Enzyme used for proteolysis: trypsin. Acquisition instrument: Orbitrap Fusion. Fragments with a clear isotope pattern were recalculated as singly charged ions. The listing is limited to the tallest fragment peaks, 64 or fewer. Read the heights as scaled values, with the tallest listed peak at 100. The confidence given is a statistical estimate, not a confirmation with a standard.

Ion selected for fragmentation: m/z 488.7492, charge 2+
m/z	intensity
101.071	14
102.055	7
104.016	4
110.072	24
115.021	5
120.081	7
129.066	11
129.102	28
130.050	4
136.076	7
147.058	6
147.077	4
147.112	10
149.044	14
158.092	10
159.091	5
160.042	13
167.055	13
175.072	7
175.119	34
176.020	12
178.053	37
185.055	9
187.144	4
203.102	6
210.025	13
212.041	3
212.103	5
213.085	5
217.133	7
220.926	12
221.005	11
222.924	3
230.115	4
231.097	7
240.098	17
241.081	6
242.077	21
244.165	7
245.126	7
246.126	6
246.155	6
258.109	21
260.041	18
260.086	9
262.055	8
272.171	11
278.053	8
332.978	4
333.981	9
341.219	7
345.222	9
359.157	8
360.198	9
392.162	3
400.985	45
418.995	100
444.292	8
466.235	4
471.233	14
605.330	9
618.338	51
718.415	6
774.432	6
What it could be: {"DSGVC[Propionamide]VVAR": 0.90}
Precursor error: +3.2 ppm | Matched intensity: 22% | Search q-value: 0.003 | Measured neutral mass: 975.484 Da
What each peak is:
158.092  y_1-NH3
175.072  a_2
175.119  y_1
185.055  b_2-H2O
242.077  b_3-H2O
246.155  y_2
260.086  b_3
345.222  y_3
359.157  b_4
444.292  y_4
618.338  y_5
774.432  y_7